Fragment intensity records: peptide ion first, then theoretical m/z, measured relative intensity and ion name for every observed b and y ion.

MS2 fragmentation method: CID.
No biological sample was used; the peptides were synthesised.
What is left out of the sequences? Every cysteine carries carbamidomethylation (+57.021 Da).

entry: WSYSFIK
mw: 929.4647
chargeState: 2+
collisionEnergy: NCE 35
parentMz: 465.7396
mzs: [147.113, 260.197, 274.119, 407.265, 437.182, 494.297, 657.361, 744.393, 784.366]
intensities: [90, 130, 300, 40, 40, 170, 1000, 460, 80]
assignment: ["y1", "y2", "b2", "y3", "b3", "y4", "y5", "y6", "b6"]

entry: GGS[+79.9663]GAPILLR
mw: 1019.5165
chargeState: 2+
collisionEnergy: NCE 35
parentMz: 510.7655
mzs: [175.119, 282.049, 288.203, 306.216, 401.287, 410.107, 453.744, 482.255, 611.424, 620.244, 682.461, 733.328, 739.482, 846.412]
intensities: [30, 20, 60, 20, 110, 210, 10, 10, 1000, 40, 20, 20, 30, 20]
assignment: ["y1", "b3", "y2", "y5²⁺", "y3", "b5", "y8²⁺", "y9²⁺", "y5", "b7", "y6", "b8", "y7", "b9"]

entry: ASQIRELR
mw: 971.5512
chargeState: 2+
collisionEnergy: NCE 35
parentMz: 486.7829
mzs: [159.076, 175.119, 287.135, 288.203, 343.185, 399.727, 400.219, 407.748, 417.246, 451.264, 556.320, 573.347, 685.363, 686.431, 798.447]
intensities: [60, 320, 30, 1000, 50, 70, 40, 40, 80, 50, 200, 20, 950, 250, 410]
assignment: ["b2", "y1", "b3", "y2", "b6²⁺", "b7²⁺", "b4", "y6²⁺", "y3", "y7²⁺", "b5", "y4", "b6", "y5", "b7"]

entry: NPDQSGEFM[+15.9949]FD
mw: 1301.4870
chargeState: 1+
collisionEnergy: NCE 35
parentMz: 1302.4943
mzs: [428.149, 455.188, 542.221, 575.217, 599.242, 728.285, 761.281, 848.313, 875.353, 976.372, 1022.388, 1091.399, 1169.457, 1188.451]
intensities: [50, 40, 80, 100, 40, 270, 130, 250, 410, 440, 420, 200, 770, 1000]
assignment: ["y3", "b4", "b5", "y4", "b6", "b7", "y6", "y7", "b8", "y8", "b9", "y9", "b10", "y10"]

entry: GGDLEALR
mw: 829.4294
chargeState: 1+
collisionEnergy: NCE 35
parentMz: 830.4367
mzs: [343.161, 359.240, 488.283, 543.241, 601.367, 656.325, 716.394]
intensities: [10, 160, 10, 40, 1000, 30, 50]
assignment: ["b4", "y3", "y4", "b6", "y5", "b7", "y6"]